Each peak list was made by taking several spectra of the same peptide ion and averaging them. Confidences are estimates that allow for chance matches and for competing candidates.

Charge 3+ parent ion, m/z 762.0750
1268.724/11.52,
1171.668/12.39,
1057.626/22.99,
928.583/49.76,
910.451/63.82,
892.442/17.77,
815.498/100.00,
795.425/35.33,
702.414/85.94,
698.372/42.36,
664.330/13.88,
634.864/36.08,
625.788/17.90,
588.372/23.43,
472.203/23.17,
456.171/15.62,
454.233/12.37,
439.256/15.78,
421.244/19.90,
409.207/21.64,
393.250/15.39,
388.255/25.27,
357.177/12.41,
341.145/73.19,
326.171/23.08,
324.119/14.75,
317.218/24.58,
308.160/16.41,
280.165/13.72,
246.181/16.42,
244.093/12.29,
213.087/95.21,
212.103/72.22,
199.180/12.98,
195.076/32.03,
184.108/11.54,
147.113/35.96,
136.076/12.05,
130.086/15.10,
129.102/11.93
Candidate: EM[+15.9949]LIA[+42.0470]DGIDPNELLNSLAAVK (99%)
Modifications: oxidation on M2 and trimethylation on A5
Chemical formula: C100H170N24O34S
Monoisotopic mass: 2283.2032 Da
Protein match: DNA-binding protein H-NS (hns, P0ACF8)
Location: 63-83
Species: Escherichia coli
Order taken from the database: E1-D9, S16-L17
What each peak is:
y_1-18 129.102
y_1-17 130.086
y_1 147.113
b_2-64 213.087
y_2 246.181
y_3 317.218
b_3-64 326.171
internal PNE 341.145
internal NEL 357.177
y_4 388.255
b_4-64 439.256
internal PNEL 454.233
internal DPNE 456.171
y_6 588.372
y_12^2 634.864
y_7 702.414
y_8 815.498
y_9 928.583
y_10 1057.626
y_11 1171.668
y_12 1268.724

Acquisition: Sample from Escherichia coli. Fragmentation was done with HCD.